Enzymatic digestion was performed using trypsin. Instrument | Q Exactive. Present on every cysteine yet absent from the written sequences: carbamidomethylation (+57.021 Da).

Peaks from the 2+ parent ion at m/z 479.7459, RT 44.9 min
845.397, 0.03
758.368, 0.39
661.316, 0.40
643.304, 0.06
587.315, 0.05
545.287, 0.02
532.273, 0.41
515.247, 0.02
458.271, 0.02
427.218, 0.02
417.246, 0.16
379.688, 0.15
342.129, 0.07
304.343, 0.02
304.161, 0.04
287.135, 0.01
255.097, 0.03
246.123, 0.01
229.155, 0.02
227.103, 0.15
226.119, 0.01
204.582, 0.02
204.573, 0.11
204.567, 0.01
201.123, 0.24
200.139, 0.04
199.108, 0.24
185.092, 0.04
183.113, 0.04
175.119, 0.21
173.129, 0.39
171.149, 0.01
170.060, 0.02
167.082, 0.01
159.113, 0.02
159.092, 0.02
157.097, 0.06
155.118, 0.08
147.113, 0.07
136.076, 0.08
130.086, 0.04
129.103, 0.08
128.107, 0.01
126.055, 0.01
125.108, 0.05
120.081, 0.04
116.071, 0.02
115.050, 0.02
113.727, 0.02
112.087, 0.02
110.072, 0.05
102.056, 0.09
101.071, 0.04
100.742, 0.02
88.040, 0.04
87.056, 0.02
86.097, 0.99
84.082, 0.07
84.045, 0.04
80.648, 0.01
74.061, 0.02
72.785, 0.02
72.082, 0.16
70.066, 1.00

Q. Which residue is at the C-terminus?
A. Arginine, R.

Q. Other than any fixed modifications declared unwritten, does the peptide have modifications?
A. No modifications to list.

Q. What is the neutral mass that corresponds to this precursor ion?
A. Result 957.477 Da; calc: (m/z − 1.00728) × 2.

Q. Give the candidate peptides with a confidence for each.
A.
1) LSPEDIER (near certain, 99%)

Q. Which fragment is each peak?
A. 70.066 is immonium P, 84.045 is immonium E-H2O, 86.097 is immonium L/I, 88.040 is immonium D, 102.056 is immonium E, 112.087 is immonium R-NH3, 157.097 is int. SP-CO, 167.082 is int. SP-H2O, 173.129 is a2+, 175.119 is y1+, 183.113 is b2-H2O+, 185.092 is int. SP, 199.108 is int. PE-CO, 201.123 is b2+, 227.103 is int. PE, 287.135 is y2-NH3+, 304.161 is y2+, 342.129 is int. PED, 379.688 is y6++, 417.246 is y3+, 427.218 is b4+, 515.247 is y4-NH3+, 532.273 is y4+, 643.304 is y5-H2O+, 661.316 is y5+, 758.368 is y6+, 845.397 is y7+

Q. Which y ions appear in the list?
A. y1, y2, y3, y4, y5, y6 and y7.

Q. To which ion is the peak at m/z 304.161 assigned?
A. Peak at m/z 304.161, assigned y2+: the last 2 residues (ER), charge 1+.

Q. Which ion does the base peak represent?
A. For m/z 70.066, the assignment is immonium P: the immonium ion of proline.